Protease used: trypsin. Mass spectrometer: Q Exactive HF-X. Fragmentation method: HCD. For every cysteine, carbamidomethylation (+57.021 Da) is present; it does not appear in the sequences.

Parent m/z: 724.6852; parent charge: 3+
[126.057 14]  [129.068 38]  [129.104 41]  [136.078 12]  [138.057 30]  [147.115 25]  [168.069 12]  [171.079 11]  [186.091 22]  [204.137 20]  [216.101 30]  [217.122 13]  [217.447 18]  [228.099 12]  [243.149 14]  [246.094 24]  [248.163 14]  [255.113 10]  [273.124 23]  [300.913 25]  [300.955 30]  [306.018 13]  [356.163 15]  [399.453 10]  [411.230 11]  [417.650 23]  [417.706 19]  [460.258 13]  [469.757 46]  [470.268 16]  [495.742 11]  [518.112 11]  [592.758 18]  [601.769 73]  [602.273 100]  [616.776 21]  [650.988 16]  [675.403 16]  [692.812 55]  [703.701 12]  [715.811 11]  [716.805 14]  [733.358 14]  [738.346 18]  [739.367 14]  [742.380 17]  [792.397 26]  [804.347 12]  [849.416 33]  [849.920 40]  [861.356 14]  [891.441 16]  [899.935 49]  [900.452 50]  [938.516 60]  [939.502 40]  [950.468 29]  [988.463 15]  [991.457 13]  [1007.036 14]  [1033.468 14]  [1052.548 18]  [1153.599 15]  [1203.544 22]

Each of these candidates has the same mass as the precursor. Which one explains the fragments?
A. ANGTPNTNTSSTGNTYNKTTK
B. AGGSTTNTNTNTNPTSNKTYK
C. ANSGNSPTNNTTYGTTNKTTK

Pick B, AGGSTTNTNTNTNPTSNKTYK. A count of matched b and y ions gives 3 for A, 11 for B and 4 for C.

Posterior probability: 99%
Annotated peaks:
m/z 938.516: y8
m/z 899.935: y16^2
m/z 469.757: y8^2
m/z 129.104: y1-H2O
m/z 849.920: y15^2 13C
m/z 129.068: b2
m/z 849.416: y15^2
m/z 950.468: y17^2
m/z 792.397: y14^2
m/z 147.115: y1
m/z 273.124: b4
m/z 186.091: b3
m/z 1052.548: y9
m/z 891.441: y16-NH3^2
m/z 1153.599: y10
m/z 356.163: b5-H2O
m/z 733.358: y13-NH3^2
m/z 136.078: imm(Y)
m/z 411.230: y3
m/z 255.113: b4-H2O